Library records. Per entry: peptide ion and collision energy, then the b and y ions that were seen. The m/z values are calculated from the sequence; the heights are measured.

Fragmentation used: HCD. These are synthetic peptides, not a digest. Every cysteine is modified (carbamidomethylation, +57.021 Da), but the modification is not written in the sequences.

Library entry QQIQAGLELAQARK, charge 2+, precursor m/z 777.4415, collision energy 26
147.113 7 y1
257.124 47 b2
303.214 8 y2
370.208 32 b3
374.251 11 y3
493.293 5 y9^2
498.267 12 b4
502.310 18 y4
528.812 11 y10^2
569.304 13 b5
573.347 22 y5
592.841 19 y11^2
649.383 35 y12^2
686.431 27 y6
704.389 25 b13^2
713.412 14 y13^2
739.410 9 b7
815.473 31 y7
868.452 6 b8
928.557 10 y8
985.579 100 y9
1052.573 4 b10
1056.616 83 y10
1184.675 79 y11
1297.759 64 y12

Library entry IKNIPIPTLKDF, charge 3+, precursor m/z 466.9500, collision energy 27
166.086 3 y1
235.160 1 b4^2
242.186 11 b2
281.113 1 y2
283.687 27 b5^2
340.229 4 b6^2
356.229 4 b3
360.700 100 y6^2
388.755 1 b7^2
409.208 14 y3
465.768 1 y8^2
469.313 14 b4
522.292 9 y4
566.366 43 b5
617.382 1 b11^2
623.340 11 y5
643.379 1 y11^2
679.450 13 b6
720.393 59 y6
833.477 1 y7
930.529 1 y8

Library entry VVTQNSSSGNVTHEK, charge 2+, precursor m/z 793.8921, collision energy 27
199.144 29 b2
300.192 12 b3
514.262 12 y4
694.824 100 y13^2
784.395 15 y7
871.427 15 y8
958.459 21 y9
1045.491 39 y10
1159.534 43 y11
1388.640 19 y13

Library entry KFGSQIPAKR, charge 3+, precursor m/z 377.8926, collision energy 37
175.119 28 y1
236.156 11 y4^2
276.171 2 b2
303.214 5 y2
333.192 2 b3
374.251 18 y3
400.243 1 y7^2
428.754 1 y8^2
471.304 100 y4
548.283 6 b5
584.388 7 y5
661.367 1 b6
712.446 2 y6
799.478 2 y7
856.500 3 y8

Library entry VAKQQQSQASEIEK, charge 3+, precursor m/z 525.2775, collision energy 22
147.113 4 y1
171.113 24 b2
276.155 3 y2
278.166 2 b5^2
299.208 2 b3
303.161 1 y5^2
338.679 2 y6^2
342.195 18 b6^2
385.711 18 b7^2
389.239 3 y3
402.709 4 y7^2
446.225 10 y8^2
449.741 18 b8^2
485.259 11 b9^2
510.254 8 y9^2
518.282 3 y4
528.775 1 b10^2
555.325 7 b5
574.283 3 y10^2
593.297 3 b11^2
605.314 23 y5
638.312 5 y11^2
649.839 2 b12^2
676.351 52 y6
683.383 7 b6
702.360 100 y12^2
714.360 3 b13^2
737.878 83 y13^2
770.416 5 b7
804.410 20 y7
891.442 23 y8
898.474 1 b8
969.511 1 b9
1019.500 1 y9

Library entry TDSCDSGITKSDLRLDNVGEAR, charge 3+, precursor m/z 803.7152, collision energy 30
175.119 6 y1
217.082 20 b2
246.156 18 y2
304.114 6 b3
432.220 2 y4
515.275 2 y9^2
571.817 100 y10^2
579.172 5 b5
629.331 5 y11^2
645.331 10 y6
672.847 13 y12^2
723.225 3 b7
736.894 6 y13^2
768.852 2 b14^2
787.418 41 y14^2
836.309 3 b8
843.960 7 y15^2
872.471 30 y16^2
882.907 3 b16^2
915.987 42 y17^2
973.500 35 y18^2
1053.516 12 y19^2
1082.495 6 b20^2
1097.032 19 y20^2
1154.545 3 y21^2
1267.511 14 b12

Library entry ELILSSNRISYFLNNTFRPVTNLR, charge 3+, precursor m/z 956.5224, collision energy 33
175.119 73 y1
243.134 100 b2
356.218 45 b3
469.302 9 b4
501.796 11 y8^2
503.294 7 y4
699.415 56 y6
913.510 16 b8
921.487 23 y15^2
978.029 21 y16^2
1085.076 12 b18^2
1113.626 8 b10
1183.137 11 b20^2
1276.690 13 b11
1290.682 14 b22^2

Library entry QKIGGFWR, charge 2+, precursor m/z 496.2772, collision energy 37
175.119 74 y1
257.161 3 b2
361.198 6 y2
370.245 4 b3
432.248 5 y7^2
508.267 4 y3
565.288 16 y4
622.310 100 y5
735.394 96 y6
863.489 6 y7

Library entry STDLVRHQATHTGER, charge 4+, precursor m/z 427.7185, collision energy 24
175.119 2 y1
189.087 11 b2
231.619 1 y4^2
300.148 1 y5^2
304.114 2 b3
361.183 5 y3
398.203 4 y10^3
416.214 8 b11^3
431.225 10 y11^3
450.220 2 y8^2
462.231 9 y4
468.920 14 y12^3
469.246 11 b8^2
507.262 100 y13^3
518.750 2 y9^2
540.945 27 y14^3
599.290 3 y5
646.334 3 y11^2
700.337 2 y6
771.374 1 y7

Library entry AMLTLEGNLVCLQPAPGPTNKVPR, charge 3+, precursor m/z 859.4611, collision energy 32
175.119 11 y1
272.172 26 y2
316.169 6 b3
371.240 7 y3
417.217 11 b4
434.754 5 y8^2
483.280 45 y9^2
499.335 4 y4
567.325 13 y11^2
767.912 10 y14^2
811.478 4 y7
817.446 8 y15^2
830.408 6 b8
868.500 10 y8
943.492 9 b9
959.520 15 y18^2
965.553 69 y9
1024.041 11 y19^2
1036.590 10 y10
1080.583 8 y20^2
1131.107 11 y21^2
1133.643 100 y11
1261.701 16 y12
1374.785 8 y13
1534.816 13 y14

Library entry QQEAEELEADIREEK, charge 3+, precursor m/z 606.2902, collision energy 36
147.113 18 y1
257.124 7 b2
276.155 13 y2
337.695 28 y5^2
386.167 2 b3
395.209 4 y6^2
405.198 3 y3
430.727 14 y7^2
457.204 3 b4
495.249 17 y8^2
551.791 20 y9^2
561.299 19 y4
586.247 2 b5
616.312 16 y10^2
674.383 100 y5
680.833 10 y11^2
715.289 4 b6
716.352 9 y12^2
780.873 4 y13^2
789.410 46 y6
860.447 74 y7
989.490 65 y8
1102.574 25 y9
1231.616 10 y10
1360.659 3 y11
1431.696 1 y12

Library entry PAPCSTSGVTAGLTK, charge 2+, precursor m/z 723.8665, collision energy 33
147.113 8 y1
169.097 18 b2
248.160 12 y2
266.150 2 b3
361.245 2 y3
418.266 8 y4
426.181 2 b4
489.303 6 y5
511.280 1 y11^2
590.351 12 y6
639.822 100 y13^2
675.340 9 y14^2
689.419 2 y7
746.441 12 y8
833.473 12 y9
934.520 12 y10
1021.552 27 y11
1181.583 15 y12
1278.636 12 y13
1349.673 2 y14

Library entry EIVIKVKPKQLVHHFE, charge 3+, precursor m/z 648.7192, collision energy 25
148.060 26 y1
243.134 76 b2
295.129 53 y2
342.202 51 b3
432.188 40 y3
455.286 11 b4
518.350 17 b9^2
567.806 24 y9^2
569.247 15 y4
582.379 9 b10^2
631.854 19 y10^2
638.921 11 b11^2
668.315 13 y5
681.388 48 y11^2
682.450 7 b6
688.455 11 b12^2
745.436 79 y12^2
756.985 40 b13^2
781.399 17 y6
801.978 100 y13^2
810.545 3 b7
825.514 44 b14^2
851.512 97 y14^2
909.458 11 y7
1037.553 3 y8
1134.605 11 y9